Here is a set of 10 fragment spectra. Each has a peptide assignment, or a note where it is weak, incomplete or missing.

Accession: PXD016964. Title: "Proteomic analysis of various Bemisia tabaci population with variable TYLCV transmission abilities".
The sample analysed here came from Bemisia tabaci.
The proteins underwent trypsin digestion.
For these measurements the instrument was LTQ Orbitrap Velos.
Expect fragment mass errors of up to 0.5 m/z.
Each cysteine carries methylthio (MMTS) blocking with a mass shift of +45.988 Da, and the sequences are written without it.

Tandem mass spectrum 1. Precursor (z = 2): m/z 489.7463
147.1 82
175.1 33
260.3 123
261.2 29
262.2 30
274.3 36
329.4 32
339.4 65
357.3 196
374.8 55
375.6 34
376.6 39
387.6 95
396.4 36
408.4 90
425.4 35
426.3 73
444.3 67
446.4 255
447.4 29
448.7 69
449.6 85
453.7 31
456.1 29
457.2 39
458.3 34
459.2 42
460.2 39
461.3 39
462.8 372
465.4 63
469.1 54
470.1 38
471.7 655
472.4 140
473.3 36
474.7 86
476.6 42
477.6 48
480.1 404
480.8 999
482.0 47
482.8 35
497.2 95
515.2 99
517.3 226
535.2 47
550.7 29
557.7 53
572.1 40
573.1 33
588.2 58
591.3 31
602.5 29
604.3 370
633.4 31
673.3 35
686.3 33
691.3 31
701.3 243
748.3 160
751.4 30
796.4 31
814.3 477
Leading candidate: ETGSSAWIK (0.99)
PTMs: none
Molecular formula: C43H67N11O15
Calculated monoisotopic mass: 977.4818 Da
Identified fragments: 480.8 prec-H2O(2+); 814.3 b8-H2O; 604.3 y5; 446.4 y3; 701.3 b7-H2O; 517.3 y4; 748.3 y7; 260.3 y2; 515.2 b6-H2O; 147.1 y1; 673.3 y6-H2O; 447.4 y3+i

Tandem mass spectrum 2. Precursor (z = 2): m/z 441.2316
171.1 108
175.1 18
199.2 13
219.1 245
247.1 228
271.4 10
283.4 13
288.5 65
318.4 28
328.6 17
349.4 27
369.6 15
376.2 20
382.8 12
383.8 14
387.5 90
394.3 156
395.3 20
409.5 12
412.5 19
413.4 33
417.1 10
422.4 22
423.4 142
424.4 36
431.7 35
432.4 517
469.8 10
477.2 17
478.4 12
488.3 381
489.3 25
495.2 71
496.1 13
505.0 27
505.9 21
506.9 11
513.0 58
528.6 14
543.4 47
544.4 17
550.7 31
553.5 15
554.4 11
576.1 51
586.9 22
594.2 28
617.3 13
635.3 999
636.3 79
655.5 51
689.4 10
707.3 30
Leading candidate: FVM[+15.9949]EAIR (0.55) or FVFPDTR (0.05)
Identified fragments, assuming the first: 635.3 y5; 432.4 prec-H2O(2+); 488.3 y4; 219.1 a2; 247.1 b2; 394.3 b3; 636.3 y5+i; 576.1 b5-H2O; 707.3 b6; 594.2 b5; 489.3 y4+i; 395.3 b3+i

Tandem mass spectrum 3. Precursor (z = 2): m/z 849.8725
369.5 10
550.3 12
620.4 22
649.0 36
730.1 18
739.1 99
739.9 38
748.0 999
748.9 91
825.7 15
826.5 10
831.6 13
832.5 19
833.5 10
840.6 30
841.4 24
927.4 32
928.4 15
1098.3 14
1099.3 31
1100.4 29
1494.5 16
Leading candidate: none found

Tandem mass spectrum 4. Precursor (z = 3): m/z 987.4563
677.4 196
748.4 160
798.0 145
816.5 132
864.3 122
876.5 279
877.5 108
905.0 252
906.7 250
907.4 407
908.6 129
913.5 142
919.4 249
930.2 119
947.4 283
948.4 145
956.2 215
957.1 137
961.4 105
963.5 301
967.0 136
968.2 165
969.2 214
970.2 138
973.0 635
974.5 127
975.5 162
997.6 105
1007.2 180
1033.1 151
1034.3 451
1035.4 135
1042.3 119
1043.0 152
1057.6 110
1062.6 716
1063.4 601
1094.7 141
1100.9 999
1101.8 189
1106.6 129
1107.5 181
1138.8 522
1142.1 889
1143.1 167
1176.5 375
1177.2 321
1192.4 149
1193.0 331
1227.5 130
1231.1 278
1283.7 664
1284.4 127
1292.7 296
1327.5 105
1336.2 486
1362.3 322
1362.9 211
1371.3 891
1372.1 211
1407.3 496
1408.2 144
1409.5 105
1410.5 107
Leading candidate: no peptide assigned

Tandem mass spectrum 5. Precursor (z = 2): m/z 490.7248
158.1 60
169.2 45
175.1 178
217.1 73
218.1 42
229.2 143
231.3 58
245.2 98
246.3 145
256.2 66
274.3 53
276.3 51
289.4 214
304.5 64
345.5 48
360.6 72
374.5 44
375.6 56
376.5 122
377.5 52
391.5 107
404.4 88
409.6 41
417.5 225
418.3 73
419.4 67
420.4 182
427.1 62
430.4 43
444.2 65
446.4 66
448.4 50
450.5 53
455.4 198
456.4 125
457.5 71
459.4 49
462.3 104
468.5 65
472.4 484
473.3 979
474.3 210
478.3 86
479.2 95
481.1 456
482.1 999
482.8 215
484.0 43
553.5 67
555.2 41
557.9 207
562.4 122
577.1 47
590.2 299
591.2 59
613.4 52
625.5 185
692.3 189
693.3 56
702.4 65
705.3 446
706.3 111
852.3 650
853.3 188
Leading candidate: KFDGEDGGR (0.95)
PTMs: none
Molecular formula: C40H61N13O16
Calculated monoisotopic mass: 979.4359 Da
Identified fragments: 482.1 prec-H2O(2+); 852.3 y8; 705.3 y7; 590.2 y6; 692.3 b6; 853.3 y8+i; 175.1 y1; 706.3 y7+i; 158.1 y1-NH3; 591.2 y6+i; 693.3 b6+i; 276.3 b2

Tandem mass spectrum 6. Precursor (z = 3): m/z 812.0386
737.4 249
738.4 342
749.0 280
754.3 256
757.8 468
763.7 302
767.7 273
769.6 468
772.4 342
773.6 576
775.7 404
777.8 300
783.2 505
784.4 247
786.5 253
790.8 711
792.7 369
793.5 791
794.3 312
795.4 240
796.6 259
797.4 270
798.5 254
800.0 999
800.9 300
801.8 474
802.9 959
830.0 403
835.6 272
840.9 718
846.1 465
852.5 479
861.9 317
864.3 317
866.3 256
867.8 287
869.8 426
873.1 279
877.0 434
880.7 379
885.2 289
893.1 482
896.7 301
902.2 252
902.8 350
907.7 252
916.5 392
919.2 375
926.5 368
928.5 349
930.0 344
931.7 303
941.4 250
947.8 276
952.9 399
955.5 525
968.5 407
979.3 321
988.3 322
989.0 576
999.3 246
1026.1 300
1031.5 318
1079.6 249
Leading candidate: none found

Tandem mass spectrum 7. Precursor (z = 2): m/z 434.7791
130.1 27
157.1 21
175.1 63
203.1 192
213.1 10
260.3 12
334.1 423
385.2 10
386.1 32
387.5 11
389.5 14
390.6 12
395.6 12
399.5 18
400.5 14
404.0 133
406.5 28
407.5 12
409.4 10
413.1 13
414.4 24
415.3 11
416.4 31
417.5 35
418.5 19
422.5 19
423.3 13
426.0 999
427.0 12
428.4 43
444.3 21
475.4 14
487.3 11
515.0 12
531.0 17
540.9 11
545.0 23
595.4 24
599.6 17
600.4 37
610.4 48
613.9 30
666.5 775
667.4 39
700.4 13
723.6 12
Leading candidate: unidentified

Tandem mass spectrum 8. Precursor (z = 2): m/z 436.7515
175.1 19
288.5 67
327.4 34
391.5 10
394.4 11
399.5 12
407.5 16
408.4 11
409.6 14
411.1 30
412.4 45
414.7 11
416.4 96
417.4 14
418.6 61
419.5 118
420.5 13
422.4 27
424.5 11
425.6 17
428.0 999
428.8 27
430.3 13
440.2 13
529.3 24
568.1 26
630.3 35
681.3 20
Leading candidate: QNTLQLR (0.95)
PTMs: none
Molecular formula: C36H65N13O12
Calculated monoisotopic mass: 871.4876 Da
Identified fragments: 428.0 prec-H2O(2+); 416.4 y3; 630.3 y5; 568.1 b5-NH3; 529.3 y4; 681.3 b6-NH3; 417.4 y3+i

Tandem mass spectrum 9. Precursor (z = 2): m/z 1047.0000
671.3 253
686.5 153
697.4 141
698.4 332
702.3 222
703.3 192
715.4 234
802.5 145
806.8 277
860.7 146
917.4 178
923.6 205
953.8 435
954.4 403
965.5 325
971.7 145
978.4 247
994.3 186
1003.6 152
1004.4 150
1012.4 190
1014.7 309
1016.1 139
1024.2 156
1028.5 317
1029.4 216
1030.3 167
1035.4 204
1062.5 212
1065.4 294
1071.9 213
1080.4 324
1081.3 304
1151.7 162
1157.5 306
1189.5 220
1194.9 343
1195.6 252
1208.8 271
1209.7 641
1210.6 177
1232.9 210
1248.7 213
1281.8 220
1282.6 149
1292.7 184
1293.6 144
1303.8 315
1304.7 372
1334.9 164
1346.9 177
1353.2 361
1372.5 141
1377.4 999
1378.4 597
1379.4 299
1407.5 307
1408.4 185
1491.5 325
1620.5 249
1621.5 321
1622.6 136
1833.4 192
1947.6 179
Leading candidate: unidentified

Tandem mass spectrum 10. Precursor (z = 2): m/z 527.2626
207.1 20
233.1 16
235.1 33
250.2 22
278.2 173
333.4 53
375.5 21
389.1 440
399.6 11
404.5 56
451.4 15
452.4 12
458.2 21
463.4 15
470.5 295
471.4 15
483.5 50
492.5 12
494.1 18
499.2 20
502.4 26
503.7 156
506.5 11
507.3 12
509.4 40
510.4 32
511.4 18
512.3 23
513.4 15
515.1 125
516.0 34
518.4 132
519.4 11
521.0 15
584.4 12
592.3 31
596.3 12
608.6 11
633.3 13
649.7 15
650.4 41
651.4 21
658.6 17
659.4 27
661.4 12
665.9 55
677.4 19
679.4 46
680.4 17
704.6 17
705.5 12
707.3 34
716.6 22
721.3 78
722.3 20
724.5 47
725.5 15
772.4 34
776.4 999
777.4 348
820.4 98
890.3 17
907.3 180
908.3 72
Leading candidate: GGYPFQAWK (0.95)
PTMs: none
Molecular formula: C52H68N12O12
Calculated monoisotopic mass: 1052.5080 Da
Identified fragments: 776.4 y6; 389.1 y6(2+); 777.4 y6+i; 470.5 y7(2+); 907.3 b8; 278.2 b3; 518.4 prec-H2O(2+); 721.3 b7; 908.3 b8+i; 404.5 y3; 333.4 y2; 679.4 y5; 650.4 b6; 250.2 a3; 651.4 b6+i; 722.3 b7+i; 680.4 y5+i